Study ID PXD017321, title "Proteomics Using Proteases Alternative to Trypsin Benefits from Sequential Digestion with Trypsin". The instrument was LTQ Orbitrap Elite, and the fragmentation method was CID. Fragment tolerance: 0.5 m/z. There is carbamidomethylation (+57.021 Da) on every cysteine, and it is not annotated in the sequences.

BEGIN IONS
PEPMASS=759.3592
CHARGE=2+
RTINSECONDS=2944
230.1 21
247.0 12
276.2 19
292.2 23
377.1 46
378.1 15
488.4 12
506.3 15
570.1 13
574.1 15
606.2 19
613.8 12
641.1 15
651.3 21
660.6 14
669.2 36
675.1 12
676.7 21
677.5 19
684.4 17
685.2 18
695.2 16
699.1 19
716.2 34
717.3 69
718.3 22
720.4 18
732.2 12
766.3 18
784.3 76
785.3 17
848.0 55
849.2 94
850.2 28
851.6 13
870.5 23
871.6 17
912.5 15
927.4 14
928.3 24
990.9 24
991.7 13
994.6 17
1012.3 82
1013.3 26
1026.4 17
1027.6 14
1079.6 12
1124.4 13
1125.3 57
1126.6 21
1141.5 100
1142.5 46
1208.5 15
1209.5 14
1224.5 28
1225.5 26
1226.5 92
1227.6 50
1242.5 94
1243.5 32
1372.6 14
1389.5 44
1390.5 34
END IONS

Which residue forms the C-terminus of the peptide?
E = glutamate.

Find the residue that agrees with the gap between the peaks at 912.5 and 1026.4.
Delta = 113.9; match: asparagine (N) (residue mass 114.0).

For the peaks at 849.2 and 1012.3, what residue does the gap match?
It works out to 163.1, which fits tyrosine (Y) (residue mass 163.1).

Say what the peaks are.
- b9, 1141.5
- y7, 849.2
- b10, 1242.5
- y10, 1226.5
- y8, 1012.3
- b6, 784.3
- y6-NH3, 717.3
- y9, 1125.3
- y10 iso1, 1227.6
- y3, 377.1
- b9 iso1, 1142.5
- y11, 1389.5
- b5, 669.2
- y11 iso1, 1390.5
- b10 iso1, 1243.5
- y7 iso1, 850.2
- b10-H2O, 1224.5
- y8 iso1, 1013.3
- b10-H2O iso1, 1225.5
- b2, 292.2
- y6-NH3 iso1, 718.3
- b5-H2O, 651.3
- y2, 276.2
- y5, 606.2
- b6-H2O, 766.3
- b8, 1026.4
- b6 iso1, 785.3
- y11++, 695.2
- b7, 912.5
- y3 iso1, 378.1
- y10-H2O, 1208.5
- b4, 506.3
- y10-H2O iso1, 1209.5
- b9-NH3, 1124.4
- y10++, 613.8

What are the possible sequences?
  KYTLYDQNDTKE: near certain, 99%

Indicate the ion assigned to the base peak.
What appears at m/z 1141.5 is b9, namely the first 9 residues (KYTLYDQND), charge 1+.

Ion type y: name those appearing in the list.
y2, y3, y5, y7, y8, y9, y10 and y11.